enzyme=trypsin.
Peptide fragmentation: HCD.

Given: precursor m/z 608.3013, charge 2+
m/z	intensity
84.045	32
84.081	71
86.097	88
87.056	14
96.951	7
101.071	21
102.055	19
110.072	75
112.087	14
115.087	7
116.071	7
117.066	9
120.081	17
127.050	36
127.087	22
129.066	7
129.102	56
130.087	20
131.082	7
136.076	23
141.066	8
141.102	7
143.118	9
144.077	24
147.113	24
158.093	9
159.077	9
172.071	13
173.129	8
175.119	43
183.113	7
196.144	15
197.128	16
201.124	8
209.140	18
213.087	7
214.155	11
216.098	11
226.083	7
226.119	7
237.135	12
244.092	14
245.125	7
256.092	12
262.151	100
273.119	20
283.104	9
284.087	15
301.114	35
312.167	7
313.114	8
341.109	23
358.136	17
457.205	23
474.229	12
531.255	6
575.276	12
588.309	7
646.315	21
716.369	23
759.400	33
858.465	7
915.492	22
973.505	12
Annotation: 175.119 -> y1 +R; 262.151 -> y2 +S; 474.229 -> y4 +PD; 575.276 -> y5 +T; 646.315 -> y6 +A; 759.400 -> y7 +L; 858.465 -> y8 +V; 915.492 -> y9 +G; 172.071 -> b1 +(cam)-N; 301.114 -> b2 +E; 358.136 -> b3 +G; 457.205 -> b4 +V; 158.093 -> y1-NH3; 245.125 -> y2-NH3; 283.104 -> b2-H2O; 284.087 -> b2-NH3; 341.109 -> b3-NH3; 144.077 -> a1; 273.119 -> a2; 213.087 -> internal PD; 84.045 -> E-H2O immonium; 86.097 -> L/I immonium; 87.056 -> N immonium; 102.055 -> E immonium; 112.087 -> R-NH3 immonium
Possible peptides:
  (cam)-NEGVLATPDSR: 0.70
  NE(cam)GVLATPDSR: 0.15